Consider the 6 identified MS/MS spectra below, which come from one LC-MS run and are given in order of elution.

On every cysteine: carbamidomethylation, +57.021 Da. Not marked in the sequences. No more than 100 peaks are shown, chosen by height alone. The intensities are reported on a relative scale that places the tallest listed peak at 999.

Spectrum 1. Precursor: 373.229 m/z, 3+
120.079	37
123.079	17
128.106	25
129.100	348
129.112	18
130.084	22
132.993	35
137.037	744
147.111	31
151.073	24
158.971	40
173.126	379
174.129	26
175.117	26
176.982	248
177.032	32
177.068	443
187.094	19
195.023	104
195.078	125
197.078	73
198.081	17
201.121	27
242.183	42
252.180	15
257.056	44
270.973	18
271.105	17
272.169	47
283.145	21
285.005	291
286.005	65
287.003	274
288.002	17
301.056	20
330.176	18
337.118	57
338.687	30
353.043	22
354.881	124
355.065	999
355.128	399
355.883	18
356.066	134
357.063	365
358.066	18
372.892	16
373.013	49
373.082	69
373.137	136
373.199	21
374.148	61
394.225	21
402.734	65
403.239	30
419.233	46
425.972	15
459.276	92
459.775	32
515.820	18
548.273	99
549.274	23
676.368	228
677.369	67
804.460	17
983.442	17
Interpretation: SILKKEFPR (0.99)
Monoisotopic mass: 1116.6655 Da; Matched intensity: 19%; Cleavages seen: 8 of 8; Protein match: Large ribosomal subunit protein eL28z (RPL28A, O82204); Neutral mass: 1116.665 Da; Order not shown by the fragments: none
Assigned peaks: 120.079 imm F, 129.112 imm R, 173.126 a2, 174.129 a2+i, 175.117 y1, 201.121 b2, 272.169 y2, 330.176 y5-17(2+), 338.687 y5(2+), 394.225 y6-17(2+), 402.734 y6(2+), 403.239 y6(2+)+i, 419.233 y3, 459.276 y7(2+), 459.775 y7(2+)+i, 515.820 y8(2+), 548.273 y4, 549.274 y4+i, 676.368 y5, 677.369 y5+i, 804.460 y6

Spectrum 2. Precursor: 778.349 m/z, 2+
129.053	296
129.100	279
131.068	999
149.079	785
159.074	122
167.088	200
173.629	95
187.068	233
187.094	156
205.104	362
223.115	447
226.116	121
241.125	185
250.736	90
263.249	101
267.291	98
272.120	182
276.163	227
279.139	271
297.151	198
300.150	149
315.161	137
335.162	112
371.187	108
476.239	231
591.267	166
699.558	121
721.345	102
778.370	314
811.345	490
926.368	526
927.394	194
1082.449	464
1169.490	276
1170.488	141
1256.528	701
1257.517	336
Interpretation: DAISSGVDGYDAETR (0.99)
Monoisotopic mass: 1554.6798 Da; Matched intensity: 39%; Cleavages seen: 9 of 14; Neutral mass: 1554.683 Da; Order not shown by the fragments: D1-A2, G6-V7, G9-Y10, A12-E13, T14-R15
Assigned peaks: 159.074 a2, 187.068 b2, 272.120 int(GVD), 276.163 y2, 300.150 b3, 476.239 y4, 591.267 y5, 811.345 y7, 926.368 y8, 1082.449 y10, 1169.490 y11, 1170.488 y11+i, 1256.528 y12

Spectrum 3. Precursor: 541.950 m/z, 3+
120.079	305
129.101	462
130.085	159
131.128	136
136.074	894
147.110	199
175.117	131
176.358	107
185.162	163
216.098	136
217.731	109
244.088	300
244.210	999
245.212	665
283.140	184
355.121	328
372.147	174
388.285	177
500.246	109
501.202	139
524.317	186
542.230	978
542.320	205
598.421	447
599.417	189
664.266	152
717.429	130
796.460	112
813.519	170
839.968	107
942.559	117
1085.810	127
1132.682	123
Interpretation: QDQFYETNPLLKK (0.99)
Monoisotopic mass: 1622.8304 Da; Matched intensity: 47%; Cleavages seen: 7 of 12; Neutral mass: 1622.828 Da; Order not shown by the fragments: Q1-D2, F4-Y5, T7-N8, P9-L10, L11-K12
Assigned peaks: 120.079 imm F, 129.101 y1-18, 130.085 y1-17, 136.074 imm Y, 147.110 y1, 216.098 a2, 244.088 b2, 355.121 b3-17, 372.147 b3, 388.285 y3, 501.202 b4-18, 598.421 y5, 664.266 b5-18, 813.519 y7, 942.559 y8

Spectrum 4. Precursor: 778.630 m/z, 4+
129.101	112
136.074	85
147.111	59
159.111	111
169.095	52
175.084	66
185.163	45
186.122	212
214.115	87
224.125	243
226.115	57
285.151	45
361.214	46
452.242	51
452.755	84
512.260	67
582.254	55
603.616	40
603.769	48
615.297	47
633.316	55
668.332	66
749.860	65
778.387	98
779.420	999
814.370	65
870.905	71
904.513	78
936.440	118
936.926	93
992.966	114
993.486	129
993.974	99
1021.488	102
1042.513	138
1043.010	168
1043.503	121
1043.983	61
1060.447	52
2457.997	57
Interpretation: NVAASQDDNIVLMNQYNTSEPPPNAPRR (0.90)
Monoisotopic mass: 3110.4840 Da; Matched intensity: 30%; Cleavages seen: 9 of 27; Neutral mass: 3110.491 Da; Order not shown by the fragments: N1-V2, A4-I10, N14-Q15, N17-E20, P21-R28
Assigned peaks: 136.074 imm Y, 186.122 a2, 214.115 b2, 285.151 b3, 452.755 y8(2+), 668.332 y12(2+), 749.860 y13(2+), 870.905 y15(2+), 904.513 y8, 936.440 y16(2+), 992.966 y17(2+), 1042.513 y18(2+), 1043.010 y18(2+)+i

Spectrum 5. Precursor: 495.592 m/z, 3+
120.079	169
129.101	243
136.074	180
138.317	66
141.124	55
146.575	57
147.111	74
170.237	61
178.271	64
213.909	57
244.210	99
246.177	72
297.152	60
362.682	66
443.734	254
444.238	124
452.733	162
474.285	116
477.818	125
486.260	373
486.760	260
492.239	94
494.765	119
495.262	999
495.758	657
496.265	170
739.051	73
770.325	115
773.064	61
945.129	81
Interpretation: KESFYDLQLDVK (0.90)
Monoisotopic mass: 1483.7559 Da; Matched intensity: 21%; Cleavages seen: 5 of 11; Neutral mass: 1483.754 Da; Order not shown by the fragments: K1-F4, Y5-D6, L7-Q8, L9-D10
Assigned peaks: 120.079 imm F, 129.101 y1-18, 136.074 imm Y, 147.111 y1, 246.177 y2, 474.285 y4, 492.239 b4, 770.325 b6

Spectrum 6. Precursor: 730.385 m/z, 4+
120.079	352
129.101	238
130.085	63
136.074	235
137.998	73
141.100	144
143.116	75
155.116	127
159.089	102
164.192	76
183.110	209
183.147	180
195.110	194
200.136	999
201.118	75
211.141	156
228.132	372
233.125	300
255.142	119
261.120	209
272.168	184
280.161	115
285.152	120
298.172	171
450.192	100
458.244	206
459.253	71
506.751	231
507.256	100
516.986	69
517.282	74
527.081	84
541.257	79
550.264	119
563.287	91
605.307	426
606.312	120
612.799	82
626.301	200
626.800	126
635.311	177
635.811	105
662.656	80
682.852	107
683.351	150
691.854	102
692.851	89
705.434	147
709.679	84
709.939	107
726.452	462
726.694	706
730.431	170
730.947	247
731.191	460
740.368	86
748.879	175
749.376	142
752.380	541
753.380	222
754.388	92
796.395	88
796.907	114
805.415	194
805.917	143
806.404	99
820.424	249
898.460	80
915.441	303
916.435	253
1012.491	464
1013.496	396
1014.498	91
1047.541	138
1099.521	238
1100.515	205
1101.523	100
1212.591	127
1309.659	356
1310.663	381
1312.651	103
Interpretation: NIGLGLDQHVPGHGTIPLSPYFFWPR (0.90)
Monoisotopic mass: 2917.5028 Da; Matched intensity: 59%; Cleavages seen: 13 of 25; Neutral mass: 2917.511 Da; Order not shown by the fragments: N1-I2, L4-V10, P11-T15, P25-R26
Assigned peaks: 120.079 imm F, 136.074 imm Y, 159.089 imm W, 183.147 int(IP-28), 200.136 a2, 211.141 int(IP), 228.132 b2, 233.125 int(PY-28), 255.142 y2-17, 261.120 int(PY), 272.168 y2, 280.161 int(PLS-18), 285.152 b3, 298.172 int(PLS), 458.244 y3, 506.751 y7(2+), 507.256 y7(2+)+i, 541.257 y8-18(2+), 550.264 y8(2+), 563.287 int(PGHGTI), 605.307 y4, 606.312 y4+i, 740.368 b15-17(2+), 748.879 b15(2+), 749.376 b15(2+)+i, 752.380 y5, 753.380 y5+i, 754.388 y5+2i, 796.907 b16-17(2+), 805.415 b16(2+), 805.917 b16(2+)+i, 915.441 y6, 1012.491 y7, 1013.496 y7+i, 1014.498 y7+2i, 1047.541 b10, 1099.521 y8, 1212.591 y9, 1309.659 y10, 1310.663 y10+i

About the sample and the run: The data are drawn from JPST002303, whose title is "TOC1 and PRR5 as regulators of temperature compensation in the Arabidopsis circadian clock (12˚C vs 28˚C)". The material is from Arabidopsis thaliana. Digest: trypsin. Which instrument and fragmentation? Orbitrap Exploris 480 and HCD.